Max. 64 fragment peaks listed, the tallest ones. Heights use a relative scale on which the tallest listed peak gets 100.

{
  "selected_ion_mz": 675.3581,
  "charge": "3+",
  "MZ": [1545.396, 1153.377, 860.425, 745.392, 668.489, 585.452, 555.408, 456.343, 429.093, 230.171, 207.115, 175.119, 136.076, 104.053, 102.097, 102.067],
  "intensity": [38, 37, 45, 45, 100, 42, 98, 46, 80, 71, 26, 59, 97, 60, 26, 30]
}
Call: [+229.1629]-IIVIMDSYDNDLVER
Confidence: strong, 90%
Could also be: n/a
Molecular formula: C86[13C]4H147N20[15N]O29S
Theoretical neutral mass: 2023.0499 Da
Error: +1.3 ppm
Bond coverage: 6 of 14
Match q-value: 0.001
Source protein: Long-chain-fatty-acid--CoA ligase 1 (Acsl1, P18163)
Protein positions: 224-238
Species: Rattus norvegicus
Observed mass: 2023.052 Da
Fragment annotation: {"b4": 668.49, "b3": 555.41, "imm Y": 136.08, "cleaved tag": 230.17, "imm M": 104.05, "y1": 175.12, "b2": 456.34, "y6": 745.39, "y7": 860.43}

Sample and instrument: The sample analysed here came from Rattus norvegicus. Experimental condition: strain: INS-1E; material: cell lysate; medium: Krebs-Ringer bicarbonate HEPES buffer; multiplexed conditions: high glucose 16.7 mM and low glucose 2.5 mM at 5, 30 and 60 min. Protease for the digest: trypsin. Instrument: LTQ Orbitrap Elite.